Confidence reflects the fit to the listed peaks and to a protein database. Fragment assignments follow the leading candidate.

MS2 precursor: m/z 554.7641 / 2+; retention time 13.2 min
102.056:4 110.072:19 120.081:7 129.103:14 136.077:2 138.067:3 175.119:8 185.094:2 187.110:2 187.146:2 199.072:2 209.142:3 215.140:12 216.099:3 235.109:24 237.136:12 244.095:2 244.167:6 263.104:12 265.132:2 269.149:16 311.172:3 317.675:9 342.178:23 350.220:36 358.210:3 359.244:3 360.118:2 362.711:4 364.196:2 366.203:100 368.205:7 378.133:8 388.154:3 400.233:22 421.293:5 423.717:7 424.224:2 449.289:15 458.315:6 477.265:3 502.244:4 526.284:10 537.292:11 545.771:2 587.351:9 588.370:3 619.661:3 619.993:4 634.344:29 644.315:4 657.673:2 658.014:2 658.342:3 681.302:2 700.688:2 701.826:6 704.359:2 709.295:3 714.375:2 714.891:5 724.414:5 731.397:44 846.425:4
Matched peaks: 175.119 is y1 +R, 400.233 is y3 +PQ, 537.292 is y4 +H, 269.149 is y4++, 634.344 is y5 +P, 317.675 is y5++, 731.397 is y6 +P, 366.203 is y6++, 846.425 is y7 +D, 423.717 is y7++, 263.104 is b2 +DF, 378.133 is b3 +D, 709.295 is b6 +PPH, 714.375 is y6-NH3, 360.118 is b3-H2O, 235.109 is a2, 681.302 is a6, 110.072 is immonium H, 120.081 is immonium F
Peptide candidates:
#1 DFDPPHPQR 99%
Chemical formula: C49H69N15O15
Error: +3.5 ppm
Explained intensity: 57%
Backbone bonds with an ion: 6 of 8
From protein: PAS domain S-box-containing protein (SAMN02745219_02959, A0A1M6KRZ1)
Specificity: one end was not made by the enzyme
Order taken from the database: D1-F2, P7-Q8

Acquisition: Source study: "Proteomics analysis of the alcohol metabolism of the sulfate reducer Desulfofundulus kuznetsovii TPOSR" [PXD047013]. Sample species: Desulfofundulus sp. TPOSR. Sample details: strain: TPOSR (DSM 110707); genome: GCF_011393055.1; material: cells; time: mid-exponential phase. The digesting enzyme was trypsin. Fragmentation was carried out by HCD, with Orbitrap Exploris 480 as the instrument.